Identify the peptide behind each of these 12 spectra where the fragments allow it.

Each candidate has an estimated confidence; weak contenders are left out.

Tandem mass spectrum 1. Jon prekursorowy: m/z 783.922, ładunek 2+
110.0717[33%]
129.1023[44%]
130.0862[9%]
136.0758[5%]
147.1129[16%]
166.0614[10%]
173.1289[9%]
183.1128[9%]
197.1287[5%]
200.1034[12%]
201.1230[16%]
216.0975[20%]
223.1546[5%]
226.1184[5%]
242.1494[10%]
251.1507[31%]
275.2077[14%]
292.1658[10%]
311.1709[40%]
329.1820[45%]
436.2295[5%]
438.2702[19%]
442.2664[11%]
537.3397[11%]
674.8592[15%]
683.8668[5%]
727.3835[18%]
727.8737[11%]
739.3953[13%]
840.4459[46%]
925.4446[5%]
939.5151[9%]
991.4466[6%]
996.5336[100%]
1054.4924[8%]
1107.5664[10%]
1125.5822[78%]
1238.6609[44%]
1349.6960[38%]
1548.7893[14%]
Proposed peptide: LSQLEGVTSDVYKK
Probability: 99%
Close rivals: nothing close
Explained intensity: 82% | Order not fixed by the main ion series: S9-D10
Fragment ions: 129.1023 [y1-H2O], 130.0862 [y1-NH3], 136.0758 [Imm-Y], 147.1129 [y1], 173.1289 [a2], 183.1128 [b2-H2O], 201.1230 [b2], 216.0975 [int(SQ)], 242.1494 [int(QL)], 275.2077 [y2], 292.1658 [int(YK)], 311.1709 [b3-H2O], 329.1820 [b3], 438.2702 [y3], 442.2664 [b4], 537.3397 [y4], 674.8592 [y12-H2O 2+], 683.8668 [y12 2+], 727.3835 [y13 2+], 739.3953 [y6], 840.4459 [y7], 939.5151 [y8], 996.5336 [y9], 1107.5664 [y10-H2O], 1125.5822 [y10], 1238.6609 [y11], 1349.6960 [y12-NH3]

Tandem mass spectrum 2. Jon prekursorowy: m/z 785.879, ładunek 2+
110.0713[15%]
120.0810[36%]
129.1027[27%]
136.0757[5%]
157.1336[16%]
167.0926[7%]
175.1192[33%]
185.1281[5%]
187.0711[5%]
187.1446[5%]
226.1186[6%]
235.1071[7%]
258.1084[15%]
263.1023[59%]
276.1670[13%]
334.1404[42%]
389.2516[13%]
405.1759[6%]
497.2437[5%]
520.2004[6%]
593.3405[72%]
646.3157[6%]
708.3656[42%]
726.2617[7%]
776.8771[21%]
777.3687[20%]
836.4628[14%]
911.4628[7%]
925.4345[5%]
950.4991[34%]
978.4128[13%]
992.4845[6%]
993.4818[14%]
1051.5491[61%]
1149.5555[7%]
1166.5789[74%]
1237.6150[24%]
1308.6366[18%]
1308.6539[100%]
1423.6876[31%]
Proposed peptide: FDAADTNKDGFLTR
Probability: 99%
Close rivals: nothing close
Explained intensity: 84% | Order not fixed by the main ion series: G10-F11
Fragment ions: 120.0810 [Imm-F], 175.1192 [y1], 187.0711 [int(DA)], 235.1071 [a2], 258.1084 [int(DAA)], 263.1023 [b2], 276.1670 [y2], 334.1404 [b3], 389.2516 [y3], 405.1759 [b4], 520.2004 [b5], 593.3405 [y5], 646.3157 [y12-NH3 2+], 708.3656 [y6], 776.8771 [prec-H2O 2+], 777.3687 [prec-NH3 2+], 836.4628 [y7], 950.4991 [y8], 978.4128 [b9], 1051.5491 [y9], 1149.5555 [y10-NH3], 1166.5789 [y10], 1237.6150 [y11], 1308.6539 [y12], 1423.6876 [y13]

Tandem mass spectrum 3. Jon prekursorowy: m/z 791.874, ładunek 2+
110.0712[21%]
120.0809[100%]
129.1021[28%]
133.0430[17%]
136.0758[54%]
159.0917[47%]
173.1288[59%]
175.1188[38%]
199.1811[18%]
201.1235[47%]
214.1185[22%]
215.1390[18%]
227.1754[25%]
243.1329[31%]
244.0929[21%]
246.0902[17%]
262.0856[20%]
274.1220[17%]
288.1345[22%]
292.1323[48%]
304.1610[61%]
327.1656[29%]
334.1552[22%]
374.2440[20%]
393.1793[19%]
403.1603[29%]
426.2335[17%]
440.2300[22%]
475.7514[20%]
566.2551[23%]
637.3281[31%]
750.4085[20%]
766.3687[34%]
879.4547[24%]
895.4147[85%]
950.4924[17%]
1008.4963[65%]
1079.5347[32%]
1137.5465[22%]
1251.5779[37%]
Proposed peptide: SLMNEIESIFDER
Probability: 99%
Close rivals: nothing close
Explained intensity: 51% | Order not fixed by the main ion series: S1-L2, S8-I9, F10-D11
Fragment ions: 120.0809 [Imm-F], 173.1288 [a2], 175.1188 [y1], 201.1235 [b2], 215.1390 [int(EI-CO)], 243.1329 [int(EI)], 244.0929 [int(NE)], 246.0902 [int(MN)], 304.1610 [y2], 566.2551 [y4], 766.3687 [y6], 895.4147 [y7], 1008.4963 [y8], 1137.5465 [y9], 1251.5779 [y10]

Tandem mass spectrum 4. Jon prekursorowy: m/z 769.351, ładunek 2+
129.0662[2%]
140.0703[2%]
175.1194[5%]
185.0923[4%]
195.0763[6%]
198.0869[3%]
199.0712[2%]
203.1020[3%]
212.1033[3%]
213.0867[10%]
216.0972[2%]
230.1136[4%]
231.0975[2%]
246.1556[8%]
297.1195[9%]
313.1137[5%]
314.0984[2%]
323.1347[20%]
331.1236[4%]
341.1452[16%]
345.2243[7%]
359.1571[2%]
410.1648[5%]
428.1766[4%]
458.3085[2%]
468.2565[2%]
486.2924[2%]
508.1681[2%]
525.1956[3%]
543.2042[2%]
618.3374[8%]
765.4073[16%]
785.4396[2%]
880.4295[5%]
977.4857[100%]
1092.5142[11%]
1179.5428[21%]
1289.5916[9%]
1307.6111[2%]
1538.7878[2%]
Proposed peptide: ETQSDPDFC[Carbamidomethyl]IVAR
Probability: 99%
Close rivals: nothing close
Explained intensity: 79% | Order not fixed by the main ion series: E1-T2
Fragment ions: 175.1194 [y1], 198.0869 [int(QS-H2O)], 203.1020 [a2], 212.1033 [int(TQ-H2O)], 213.0867 [b2-H2O], 216.0972 [int(QS)], 230.1136 [int(TQ)], 231.0975 [b2], 246.1556 [y2], 313.1137 [int(QSD-H2O)], 331.1236 [int(QSD)], 341.1452 [b3-H2O], 345.2243 [y3], 359.1571 [b3], 428.1766 [b4-H2O], 458.3085 [y4], 543.2042 [b5-H2O], 618.3374 [y5], 765.4073 [y6], 880.4295 [y7], 977.4857 [y8], 1092.5142 [y9], 1179.5428 [y10], 1289.5916 [y11-H2O], 1307.6111 [y11]

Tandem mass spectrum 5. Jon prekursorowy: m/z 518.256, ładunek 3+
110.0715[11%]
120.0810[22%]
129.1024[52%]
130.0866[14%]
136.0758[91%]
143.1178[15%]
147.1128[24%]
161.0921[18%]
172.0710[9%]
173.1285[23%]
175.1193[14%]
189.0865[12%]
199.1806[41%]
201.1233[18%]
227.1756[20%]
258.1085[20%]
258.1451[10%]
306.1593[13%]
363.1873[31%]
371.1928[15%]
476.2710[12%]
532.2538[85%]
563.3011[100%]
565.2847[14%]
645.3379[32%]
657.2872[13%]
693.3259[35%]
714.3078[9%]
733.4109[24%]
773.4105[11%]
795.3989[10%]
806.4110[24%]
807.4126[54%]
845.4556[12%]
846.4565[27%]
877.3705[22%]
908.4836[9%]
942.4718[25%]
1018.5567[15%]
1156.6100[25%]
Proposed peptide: YKYSDYGISLSEK
Probability: 99%
Close rivals: nothing close
Explained intensity: 38% | Order not fixed by the main ion series: Y1-D5, S11-E12
Fragment ions: 129.1024 [y1-H2O], 130.0866 [y1-NH3], 136.0758 [Imm-Y], 147.1128 [y1], 258.1451 [y2-H2O], 363.1873 [y3], 476.2710 [y4], 563.3011 [y5], 657.2872 [b5], 733.4109 [y7], 877.3705 [b7]

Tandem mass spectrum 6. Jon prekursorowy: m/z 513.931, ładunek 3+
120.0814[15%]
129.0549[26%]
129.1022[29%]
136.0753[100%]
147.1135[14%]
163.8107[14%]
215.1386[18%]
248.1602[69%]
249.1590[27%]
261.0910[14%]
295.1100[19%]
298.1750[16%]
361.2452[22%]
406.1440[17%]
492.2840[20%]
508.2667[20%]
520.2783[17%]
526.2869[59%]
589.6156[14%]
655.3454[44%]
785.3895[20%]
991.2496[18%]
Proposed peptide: SPLLDVMEYMITK
Probability: 99%
Close rivals: nothing close
Explained intensity: 69% | Order not fixed by the main ion series: S1-L3, L4-D5, V6-E8
Fragment ions: 129.1022 [y1-H2O], 136.0753 [Imm-Y], 147.1135 [y1], 215.1386 [int(IT)], 248.1602 [y2], 261.0910 [int(ME)], 295.1100 [int(YM)], 298.1750 [b3], 361.2452 [y3], 492.2840 [y4], 526.2869 [b5], 655.3454 [y5]

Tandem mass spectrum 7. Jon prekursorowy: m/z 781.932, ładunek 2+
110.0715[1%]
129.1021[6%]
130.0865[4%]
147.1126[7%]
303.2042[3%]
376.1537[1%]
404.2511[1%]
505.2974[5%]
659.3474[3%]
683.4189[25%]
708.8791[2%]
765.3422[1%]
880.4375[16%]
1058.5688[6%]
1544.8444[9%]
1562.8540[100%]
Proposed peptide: KRLGLDPYDTTGVK
Probability: 90%
Close rivals: nothing close
Explained intensity: 94% | Order not fixed by the main ion series: K1-D6, P7-D9
Fragment ions: 129.1021 [y1-H2O], 130.0865 [y1-NH3], 147.1126 [y1], 303.2042 [y3], 376.1537 [int(DPY)], 404.2511 [y4], 505.2974 [y5], 659.3474 [b12 2+], 683.4189 [b6], 708.8791 [b13 2+], 880.4375 [y8], 1058.5688 [b9], 1562.8540 [prec]

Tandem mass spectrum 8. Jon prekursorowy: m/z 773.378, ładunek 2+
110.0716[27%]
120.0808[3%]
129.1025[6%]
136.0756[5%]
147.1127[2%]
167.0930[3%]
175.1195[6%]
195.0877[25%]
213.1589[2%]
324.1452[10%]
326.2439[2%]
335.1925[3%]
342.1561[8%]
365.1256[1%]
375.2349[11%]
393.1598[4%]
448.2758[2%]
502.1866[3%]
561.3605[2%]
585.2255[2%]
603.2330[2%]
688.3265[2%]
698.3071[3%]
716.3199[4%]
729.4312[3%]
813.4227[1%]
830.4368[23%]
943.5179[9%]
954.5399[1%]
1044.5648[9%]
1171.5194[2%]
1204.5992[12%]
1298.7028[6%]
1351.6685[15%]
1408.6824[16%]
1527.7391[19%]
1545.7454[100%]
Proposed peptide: HGFC[Carbamidomethyl]TLGPSVDVTR
Probability: 99%
Close rivals: nothing close
Explained intensity: 83% | Order not fixed by the main ion series: G7-D11, V12-T13
Fragment ions: 110.0716 [Imm-H], 120.0808 [Imm-F], 167.0930 [a2], 175.1195 [y1], 195.0877 [b2], 324.1452 [b3-H2O], 342.1561 [b3], 365.1256 [int(GFC[Carbamidomethyl])], 375.2349 [y3], 502.1866 [b4], 585.2255 [b5-H2O], 603.2330 [b5], 688.3265 [a6], 698.3071 [b6-H2O], 716.3199 [b6], 830.4368 [y8], 943.5179 [y9], 1044.5648 [y10], 1171.5194 [b11], 1204.5992 [y11], 1351.6685 [y12], 1408.6824 [y13], 1545.7454 [prec]

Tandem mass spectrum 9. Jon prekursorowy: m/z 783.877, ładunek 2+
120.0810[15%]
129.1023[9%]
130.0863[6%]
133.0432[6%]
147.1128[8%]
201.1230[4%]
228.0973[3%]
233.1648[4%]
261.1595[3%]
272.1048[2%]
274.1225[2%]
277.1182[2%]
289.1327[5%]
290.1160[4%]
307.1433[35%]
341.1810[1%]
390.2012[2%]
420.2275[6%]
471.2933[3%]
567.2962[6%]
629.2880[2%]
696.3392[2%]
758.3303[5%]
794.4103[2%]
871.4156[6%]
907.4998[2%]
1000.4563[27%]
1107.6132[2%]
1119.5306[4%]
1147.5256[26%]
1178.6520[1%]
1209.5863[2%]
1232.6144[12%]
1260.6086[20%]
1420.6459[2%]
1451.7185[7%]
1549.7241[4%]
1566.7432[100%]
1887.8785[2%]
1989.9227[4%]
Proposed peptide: DIERDEIEFIC[Carbamidomethyl]K
Probability: 99%
Close rivals: nothing close
Explained intensity: 93% | Order not fixed by the main ion series: I2-E3, R4-D5
Fragment ions: 120.0810 [Imm-F], 129.1023 [y1-H2O], 130.0863 [y1-NH3], 133.0432 [Imm-C(cam)], 147.1128 [y1], 201.1230 [a2], 233.1648 [int(FI-CO)], 261.1595 [int(FI)], 274.1225 [int(IC[Carbamidomethyl])], 277.1182 [int(EF)], 289.1327 [y2-H2O], 290.1160 [y2-NH3], 307.1433 [y2], 390.2012 [int(IEF)], 420.2275 [y3], 567.2962 [y4], 629.2880 [b5], 696.3392 [y5], 758.3303 [b6], 871.4156 [b7], 1000.4563 [b8], 1119.5306 [a9], 1147.5256 [b9], 1209.5863 [y9], 1232.6144 [a10], 1260.6086 [b10], 1420.6459 [b11], 1451.7185 [y11], 1566.7432 [prec]

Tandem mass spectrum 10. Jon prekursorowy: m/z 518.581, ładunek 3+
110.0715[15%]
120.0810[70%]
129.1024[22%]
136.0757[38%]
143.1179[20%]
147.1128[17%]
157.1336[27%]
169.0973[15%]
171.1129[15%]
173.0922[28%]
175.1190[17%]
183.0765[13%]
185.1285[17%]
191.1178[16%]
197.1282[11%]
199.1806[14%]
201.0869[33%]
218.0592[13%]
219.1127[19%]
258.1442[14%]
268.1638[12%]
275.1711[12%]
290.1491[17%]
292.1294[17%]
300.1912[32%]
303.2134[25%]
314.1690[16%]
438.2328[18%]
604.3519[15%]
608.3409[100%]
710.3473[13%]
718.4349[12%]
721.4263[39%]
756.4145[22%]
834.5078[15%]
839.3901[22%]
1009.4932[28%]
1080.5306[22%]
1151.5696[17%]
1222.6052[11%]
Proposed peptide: LPEHAFADESYFK
Probability: 60%
Close rivals: nothing close
Fragment ions: 110.0715 [Imm-H], 120.0810 [Imm-F], 129.1024 [y1-H2O], 136.0757 [Imm-Y], 147.1128 [y1]

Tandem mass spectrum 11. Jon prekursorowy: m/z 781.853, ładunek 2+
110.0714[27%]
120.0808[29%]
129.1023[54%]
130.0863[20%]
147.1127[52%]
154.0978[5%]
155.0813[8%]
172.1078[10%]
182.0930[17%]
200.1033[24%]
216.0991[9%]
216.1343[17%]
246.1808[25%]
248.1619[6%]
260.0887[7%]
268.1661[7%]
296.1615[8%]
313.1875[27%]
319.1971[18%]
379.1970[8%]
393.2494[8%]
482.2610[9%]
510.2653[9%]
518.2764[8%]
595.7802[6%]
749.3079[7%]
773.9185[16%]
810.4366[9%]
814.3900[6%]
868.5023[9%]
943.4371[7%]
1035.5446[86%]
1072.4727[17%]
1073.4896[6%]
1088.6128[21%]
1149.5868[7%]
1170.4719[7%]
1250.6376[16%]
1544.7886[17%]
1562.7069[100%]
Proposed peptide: SGMSKEEC[Carbamidomethyl]FNFVK
Probability: 99%
Close rivals: nothing close
Explained intensity: 30% | Order not fixed by the main ion series: S1-K5, C8-N10
Fragment ions: 120.0808 [Imm-F], 129.1023 [y1-H2O], 130.0863 [y1-NH3], 147.1127 [y1], 246.1808 [y2], 393.2494 [y3], 749.3079 [b7], 814.3900 [y6], 943.4371 [y7], 1072.4727 [y8]

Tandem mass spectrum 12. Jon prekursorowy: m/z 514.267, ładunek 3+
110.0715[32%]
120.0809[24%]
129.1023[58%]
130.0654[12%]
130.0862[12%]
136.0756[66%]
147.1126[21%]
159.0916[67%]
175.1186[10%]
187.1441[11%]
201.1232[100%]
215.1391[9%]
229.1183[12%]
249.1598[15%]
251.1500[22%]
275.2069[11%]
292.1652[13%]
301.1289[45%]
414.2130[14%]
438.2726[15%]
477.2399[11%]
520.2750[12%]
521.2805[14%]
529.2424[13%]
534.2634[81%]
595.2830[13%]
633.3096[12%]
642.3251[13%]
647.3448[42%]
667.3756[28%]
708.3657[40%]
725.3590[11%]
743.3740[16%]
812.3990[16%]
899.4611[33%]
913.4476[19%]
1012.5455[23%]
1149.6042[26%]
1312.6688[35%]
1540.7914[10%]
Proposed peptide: DLYHITMTQYKK
Probability: 99%
Close rivals: nothing close
Explained intensity: 62% | Order not fixed by the main ion series: D1-L2, T8-Q9
Fragment ions: 110.0715 [Imm-H], 129.1023 [y1-H2O], 130.0862 [y1-NH3], 136.0756 [Imm-Y], 147.1126 [y1], 187.1441 [int(IT-CO)], 201.1232 [a2], 215.1391 [int(IT)], 229.1183 [b2], 251.1500 [int(HI)], 275.2069 [y2], 292.1652 [int(YK)], 301.1289 [int(YH)], 414.2130 [int(LYH)], 438.2726 [y3], 529.2424 [b4], 642.3251 [b5], 667.3756 [y5], 725.3590 [b6-H2O], 743.3740 [b6], 899.4611 [y7], 1012.5455 [y8], 1149.6042 [y9], 1312.6688 [y10]

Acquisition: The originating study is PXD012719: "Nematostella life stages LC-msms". Material from Nematostella vectensis was analysed. Proteins were proteolysed with trypsin. Mass spectrometer used: Q Exactive. Note that fragments of known charge are reported as if singly charged.